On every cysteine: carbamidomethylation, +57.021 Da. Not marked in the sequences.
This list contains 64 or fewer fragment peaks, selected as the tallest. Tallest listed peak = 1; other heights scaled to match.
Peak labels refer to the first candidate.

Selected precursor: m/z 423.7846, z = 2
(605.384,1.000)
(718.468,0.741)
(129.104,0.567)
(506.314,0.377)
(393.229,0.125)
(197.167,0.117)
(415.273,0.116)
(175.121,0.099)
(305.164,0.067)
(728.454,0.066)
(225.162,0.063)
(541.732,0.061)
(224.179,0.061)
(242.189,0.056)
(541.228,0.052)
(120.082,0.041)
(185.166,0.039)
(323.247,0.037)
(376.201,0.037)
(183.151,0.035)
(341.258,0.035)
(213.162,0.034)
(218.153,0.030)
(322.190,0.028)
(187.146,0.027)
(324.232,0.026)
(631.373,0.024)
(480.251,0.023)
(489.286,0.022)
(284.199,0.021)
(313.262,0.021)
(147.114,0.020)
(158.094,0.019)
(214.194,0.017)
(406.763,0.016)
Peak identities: y1 +R 175.12 | y2 +F 322.19 | y3 +A 393.23 | y4 +L 506.31 | y5 +V 605.38 | y6 +L 718.47 | b2 +KL 242.19 | b3 +V 341.26 | y1-17 158.09 | y2-17 305.16 | y3-17 376.20 | y4-17 489.29 | b2-18 224.18 | b2-17 225.16 | b3-18 323.25 | b3-17 324.23 | a2 214.19 | a3 313.26 | prec-17^2 415.27 | LV-28 internal 185.17 | LV internal 213.16 | VLA internal 284.20 | immonium F 120.08
Call: KLVLAFR
Match probability: 0.99
Also possible: none found
Calculated monoisotopic mass: 845.5487 Da | Error: +7.0 ppm | Matched intensity: 75% | From protein: A-kinase anchor protein 13 (AKAP13, Q12802) | Residues: 135-141 | Measured neutral mass: 845.555 Da

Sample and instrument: The biological source of the sample is Homo sapiens. Digested with trypsin. Spectra were acquired by HCD fragmentation.